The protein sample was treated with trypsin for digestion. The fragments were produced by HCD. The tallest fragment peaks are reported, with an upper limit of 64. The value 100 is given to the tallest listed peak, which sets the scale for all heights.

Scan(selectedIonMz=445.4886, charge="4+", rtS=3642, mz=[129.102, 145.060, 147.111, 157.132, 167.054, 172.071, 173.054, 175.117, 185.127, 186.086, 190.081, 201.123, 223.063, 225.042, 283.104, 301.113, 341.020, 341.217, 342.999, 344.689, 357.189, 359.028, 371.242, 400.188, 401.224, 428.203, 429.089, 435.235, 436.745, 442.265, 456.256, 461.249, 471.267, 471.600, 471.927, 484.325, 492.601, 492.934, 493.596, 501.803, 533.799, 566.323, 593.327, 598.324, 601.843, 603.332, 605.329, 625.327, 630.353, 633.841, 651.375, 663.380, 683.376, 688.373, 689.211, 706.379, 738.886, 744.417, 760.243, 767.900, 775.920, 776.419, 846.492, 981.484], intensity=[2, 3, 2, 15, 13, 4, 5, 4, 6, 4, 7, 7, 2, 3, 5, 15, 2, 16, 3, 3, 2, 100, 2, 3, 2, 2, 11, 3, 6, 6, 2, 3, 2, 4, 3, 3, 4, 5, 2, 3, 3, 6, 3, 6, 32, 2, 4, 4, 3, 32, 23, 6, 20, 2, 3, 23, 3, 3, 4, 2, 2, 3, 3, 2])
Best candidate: IN(deam)GQVAERPQHLIM(ox)R, high
Chemical formula: C75H127N25O23S
Monoisotopic mass: 1777.9257 Da
Precursor mass error: -0.2 ppm
Explained intensity: 33%
Observed mass: 1777.925 Da
Stretches of unproven order: I1-N2, G3-Q4, R8-L12, I13-M14
Fragment matches:
175.117,y1
201.123,a2
371.242,y3-64
435.235,y3
484.325,y4-64
501.803,y8-64^2
533.799,y8^2
566.323,y9-64^2
598.324,y9^2
601.843,y10-64^2
625.327,y10-17^2
633.841,y10^2
651.375,y11-64^2
683.376,y11^2
738.886,y12-17^2
775.920,y13^2
776.419,y13^2 M+1
846.492,y7-64